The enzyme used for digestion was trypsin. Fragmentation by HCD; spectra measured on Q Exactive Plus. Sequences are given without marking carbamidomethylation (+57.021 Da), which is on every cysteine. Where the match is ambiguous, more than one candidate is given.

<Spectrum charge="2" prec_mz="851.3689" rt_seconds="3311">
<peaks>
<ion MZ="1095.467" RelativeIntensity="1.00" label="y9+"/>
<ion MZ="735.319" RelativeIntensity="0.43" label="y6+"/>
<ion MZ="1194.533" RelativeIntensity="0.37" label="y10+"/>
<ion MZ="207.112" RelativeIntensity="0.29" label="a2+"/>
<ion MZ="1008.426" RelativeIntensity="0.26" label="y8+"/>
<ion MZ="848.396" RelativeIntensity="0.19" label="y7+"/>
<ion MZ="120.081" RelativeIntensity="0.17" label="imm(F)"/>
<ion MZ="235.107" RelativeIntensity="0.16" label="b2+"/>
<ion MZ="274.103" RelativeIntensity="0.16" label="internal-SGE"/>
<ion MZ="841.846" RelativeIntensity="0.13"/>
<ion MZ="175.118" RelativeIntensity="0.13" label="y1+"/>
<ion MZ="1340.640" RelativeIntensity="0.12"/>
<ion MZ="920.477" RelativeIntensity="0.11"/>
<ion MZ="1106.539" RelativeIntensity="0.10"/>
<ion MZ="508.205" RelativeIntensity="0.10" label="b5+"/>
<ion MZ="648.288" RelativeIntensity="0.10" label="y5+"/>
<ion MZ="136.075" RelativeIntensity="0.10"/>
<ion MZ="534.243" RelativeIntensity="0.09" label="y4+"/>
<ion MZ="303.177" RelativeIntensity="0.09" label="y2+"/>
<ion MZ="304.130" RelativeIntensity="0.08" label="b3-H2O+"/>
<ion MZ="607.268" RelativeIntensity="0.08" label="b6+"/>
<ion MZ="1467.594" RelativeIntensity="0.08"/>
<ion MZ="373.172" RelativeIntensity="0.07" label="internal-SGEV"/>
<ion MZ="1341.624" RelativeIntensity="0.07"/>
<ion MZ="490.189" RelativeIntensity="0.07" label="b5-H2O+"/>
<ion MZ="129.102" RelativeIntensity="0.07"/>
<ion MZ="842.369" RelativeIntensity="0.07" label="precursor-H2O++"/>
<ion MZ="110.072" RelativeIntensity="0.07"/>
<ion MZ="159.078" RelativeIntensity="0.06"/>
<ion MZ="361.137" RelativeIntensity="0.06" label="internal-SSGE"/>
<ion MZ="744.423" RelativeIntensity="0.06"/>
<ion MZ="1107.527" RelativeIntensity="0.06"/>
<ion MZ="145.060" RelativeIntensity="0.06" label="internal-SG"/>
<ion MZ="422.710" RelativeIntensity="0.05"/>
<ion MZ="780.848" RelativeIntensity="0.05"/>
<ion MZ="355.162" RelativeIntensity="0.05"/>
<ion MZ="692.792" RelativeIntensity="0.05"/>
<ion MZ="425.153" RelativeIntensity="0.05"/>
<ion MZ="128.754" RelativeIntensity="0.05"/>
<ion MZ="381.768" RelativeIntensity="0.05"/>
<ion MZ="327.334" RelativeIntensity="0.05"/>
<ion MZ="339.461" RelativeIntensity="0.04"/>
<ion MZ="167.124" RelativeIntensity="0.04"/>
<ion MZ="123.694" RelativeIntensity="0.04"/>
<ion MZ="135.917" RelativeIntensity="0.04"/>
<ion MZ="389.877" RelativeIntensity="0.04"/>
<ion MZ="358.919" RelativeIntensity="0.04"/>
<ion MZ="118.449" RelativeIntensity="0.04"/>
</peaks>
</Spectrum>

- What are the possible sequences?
  FSSGEVSCLSNCAQR (firm)

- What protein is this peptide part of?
  Mitochondrial import inner membrane translocase subunit (Mp_3g04200, A0AAF6AXB0), residues 48 to 62.